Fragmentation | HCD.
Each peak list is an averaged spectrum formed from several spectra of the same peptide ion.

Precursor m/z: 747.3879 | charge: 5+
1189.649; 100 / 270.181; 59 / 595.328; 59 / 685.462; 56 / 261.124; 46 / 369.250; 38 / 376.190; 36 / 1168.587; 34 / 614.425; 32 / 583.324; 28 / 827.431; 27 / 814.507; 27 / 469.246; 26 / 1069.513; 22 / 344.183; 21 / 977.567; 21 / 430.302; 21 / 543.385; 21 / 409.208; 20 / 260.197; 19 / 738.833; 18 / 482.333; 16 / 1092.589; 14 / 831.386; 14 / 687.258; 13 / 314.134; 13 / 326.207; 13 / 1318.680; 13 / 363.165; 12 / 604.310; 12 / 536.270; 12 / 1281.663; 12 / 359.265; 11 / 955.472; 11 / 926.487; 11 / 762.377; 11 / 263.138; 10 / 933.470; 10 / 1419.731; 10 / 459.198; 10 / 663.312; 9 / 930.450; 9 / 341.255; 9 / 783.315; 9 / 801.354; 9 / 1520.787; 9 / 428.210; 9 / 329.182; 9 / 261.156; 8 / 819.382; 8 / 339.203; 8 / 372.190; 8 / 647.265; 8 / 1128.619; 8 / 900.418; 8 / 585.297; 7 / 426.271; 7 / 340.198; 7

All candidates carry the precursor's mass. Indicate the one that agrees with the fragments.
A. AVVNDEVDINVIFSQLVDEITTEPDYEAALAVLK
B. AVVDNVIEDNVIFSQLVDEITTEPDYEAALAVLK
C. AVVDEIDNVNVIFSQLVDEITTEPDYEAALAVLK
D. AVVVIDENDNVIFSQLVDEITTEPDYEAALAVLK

D - AVVVIDENDNVIFSQLVDEITTEPDYEAALAVLK.

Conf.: 0.99
Peak identities: y2 = 260.197; y3 = 359.265; y4 = 430.302; y5 = 543.385; y6 = 614.425; y7 = 685.462; y8 = 814.507; y9 = 977.567; y10 = 1092.589; y11 = 1189.649; y11++ = 595.328; y12 = 1318.680; y13 = 1419.731; y14 = 1520.787; b3 = 270.181; b4 = 369.250; b5 = 482.333; b9 = 955.472; b10 = 1069.513; b11 = 1168.587; b12 = 1281.663; y3-H2O = 341.255; internal IF = 261.156; internal SQL = 329.182; internal EIT = 344.183; internal FSQ = 363.165; internal PDYEAA = 647.265